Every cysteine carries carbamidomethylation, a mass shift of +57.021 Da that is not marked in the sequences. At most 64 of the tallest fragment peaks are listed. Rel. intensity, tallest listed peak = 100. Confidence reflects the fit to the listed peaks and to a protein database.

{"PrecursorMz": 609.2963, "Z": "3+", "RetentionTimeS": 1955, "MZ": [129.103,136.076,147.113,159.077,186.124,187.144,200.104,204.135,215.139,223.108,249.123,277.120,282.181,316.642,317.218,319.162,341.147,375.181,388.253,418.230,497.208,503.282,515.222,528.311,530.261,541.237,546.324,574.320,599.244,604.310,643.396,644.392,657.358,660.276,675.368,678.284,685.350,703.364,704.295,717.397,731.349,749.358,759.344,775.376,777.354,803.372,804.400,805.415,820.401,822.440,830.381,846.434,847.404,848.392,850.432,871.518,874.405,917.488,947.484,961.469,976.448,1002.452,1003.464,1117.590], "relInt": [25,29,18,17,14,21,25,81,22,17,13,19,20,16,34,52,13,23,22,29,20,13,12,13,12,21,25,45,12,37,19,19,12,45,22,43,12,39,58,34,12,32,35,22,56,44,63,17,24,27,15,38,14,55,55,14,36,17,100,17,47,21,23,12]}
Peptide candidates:
1) EGGRDYVAQFEAS(fo)ALGK 0.90
Theoretical neutral mass: 1824.8642 Da
Error: +1.5 ppm
Explained intensity: 47%
Backbone bonds with an ion: 13 of 16
Ions assigned:
- y2, 204.135
- b7, 777.354
- y8, 850.432
- b8, 848.392
- b9, 976.448
- y6, 574.320
- b6-H2O, 660.276
- b6, 678.284
- y7, 703.364
- b7-H2O, 759.344
- y3, 317.218
- a7, 749.358
- Y immonium, 136.076
- y1-H2O, 129.103
- int AQ, 200.104
- y15++, 820.401
- y4, 388.253
- b5-H2O, 497.208
- int FE, 277.120
- y1, 147.113
- y9-NH3, 961.469
- a2, 159.077
- b8-H2O, 830.381
- y2-H2O, 186.124
- int FE-CO, 249.123
- y5, 503.282
- b5, 515.222
- y7-H2O, 685.350

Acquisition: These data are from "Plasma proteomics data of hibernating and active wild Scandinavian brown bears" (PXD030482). Source organism: Ursus arctos arctos. Experimental condition: material: blood plasma (EDTA); extract: 50K MWCO filter permeate. Protease used: trypsin. Instrument: Q Exactive HF, HCD.